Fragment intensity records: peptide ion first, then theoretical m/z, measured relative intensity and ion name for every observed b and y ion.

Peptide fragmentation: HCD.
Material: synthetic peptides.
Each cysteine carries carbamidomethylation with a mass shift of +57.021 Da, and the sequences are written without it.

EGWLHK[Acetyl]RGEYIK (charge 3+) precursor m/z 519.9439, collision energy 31
147.113 42 y1
187.071 2 b2
260.197 7 y2
373.151 6 b3
383.216 6 y6^2
423.260 6 y3
468.269 30 y7^2
475.254 3 b7^2
503.764 3 b8^2
536.799 100 y8^2
568.286 14 b9^2
593.341 64 y9^2
609.324 3 y5
649.817 22 b10^2
686.380 21 y10^2
706.359 15 b11^2
714.891 30 y11^2
765.425 1 y6
935.531 4 y7

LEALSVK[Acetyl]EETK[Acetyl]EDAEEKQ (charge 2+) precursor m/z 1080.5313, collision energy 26
147.076 9 y1
243.134 17 b2
275.171 29 y2
314.171 98 b3
404.214 13 y3
427.255 13 b4
514.287 12 b5
533.257 12 y4
604.294 32 y5
613.356 27 b6
719.321 12 y6
783.461 10 b7
848.363 31 y7
959.468 17 y16^2
1018.469 18 y8
1119.516 39 y9
1248.559 40 y10
1377.602 50 y11
1547.707 100 y12
1646.776 16 y13
1733.808 40 y14

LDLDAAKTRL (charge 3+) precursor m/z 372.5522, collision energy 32
229.118 52 b2
259.176 2 y4^2
288.203 5 y2
294.695 12 y5^2
330.214 28 y6^2
387.727 40 y7^2
389.251 34 y3
444.269 14 y8^2
492.777 3 b9^2
501.783 19 y9^2
517.346 48 y4
588.383 64 y5
659.420 66 y6
774.447 100 y7

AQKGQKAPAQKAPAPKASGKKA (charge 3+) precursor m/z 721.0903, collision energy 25
200.103 12 b2
218.150 13 y2
328.198 3 b3
385.219 4 b4
393.745 2 y8^2
477.790 12 y10^2
490.298 2 y5
513.309 13 y11^2
561.336 2 y6
568.830 25 b11^2
577.356 4 y12^2
604.349 100 b12^2
641.373 5 b6
652.875 3 b13^2
688.394 10 b14^2
712.410 6 b7
725.430 10 y15^2
760.949 8 y16^2
786.483 8 y8
809.463 4 b8
824.996 5 y17^2
836.486 1 b17^2
857.520 2 y9
880.500 7 b9
889.026 3 y18^2
908.513 2 b19^2
917.536 22 y19^2
954.573 56 y10
972.560 16 b20^2
981.584 11 y20^2
1008.559 7 b10
1025.610 14 y11
1136.653 4 b11
1153.705 2 y12
1207.691 3 b12

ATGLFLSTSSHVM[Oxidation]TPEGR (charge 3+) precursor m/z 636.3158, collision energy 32
173.092 17 b2
175.119 4 y1
230.114 15 b3
232.140 17 y2
343.198 12 b4
458.236 19 y4
471.727 12 y8^2
490.266 6 b5
515.243 8 y9^2
558.759 13 y10^2
559.283 15 y5
609.283 26 y11^2
652.799 100 y12^2
706.319 21 y6
709.341 80 y13^2
773.882 7 b15^2
782.875 78 y14^2
805.387 18 y7
839.417 4 y15^2
867.928 22 y16^2
878.462 5 b9
918.451 1 y17^2
942.446 10 y8
965.494 4 b10
1029.478 8 y9
1116.510 8 y10
1217.558 4 y11
1304.590 8 y12

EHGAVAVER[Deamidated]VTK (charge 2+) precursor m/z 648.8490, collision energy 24
147.113 7 y1
248.160 15 y2
267.109 100 b2
324.130 14 b3
347.229 10 y3
395.167 29 b4
494.236 34 b5
504.314 8 y4
565.273 14 b6
575.796 3 b11^2
584.328 33 y11^2
633.357 20 y5
664.341 11 b7
732.425 24 y6
793.384 6 b8
803.462 63 y7
902.531 32 y8
950.469 1 b9
973.568 13 y9
1030.589 90 y10
1049.537 6 b10
1150.585 4 b11

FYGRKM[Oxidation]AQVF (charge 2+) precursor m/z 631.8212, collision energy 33
166.086 82 y1
265.155 65 y2
311.139 56 b2
400.200 12 b6^2
435.718 15 b7^2
476.755 21 y8^2
499.747 91 b8^2
524.262 29 b4
549.282 100 b9^2
558.287 59 y9^2
652.357 38 b5
799.392 35 b6
870.429 38 b7
952.503 41 y8
998.488 62 b8
1097.556 9 b9
1115.567 9 y9

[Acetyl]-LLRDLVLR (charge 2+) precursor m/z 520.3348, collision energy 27
175.119 100 y1
288.203 16 y2
387.271 11 y3
425.287 13 b3
500.355 78 y4
540.314 66 b4
615.382 32 y5
653.398 11 b5
752.466 45 b6
865.551 86 b7

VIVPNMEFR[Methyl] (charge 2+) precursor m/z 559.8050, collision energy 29
189.135 3 y1
213.160 69 b2
312.228 6 b3
336.203 5 y2
404.195 48 y6^2
453.729 14 y7^2
465.246 2 y3
596.286 4 y4
710.329 8 y5
807.382 100 y6
906.450 25 y7
1019.534 1 y8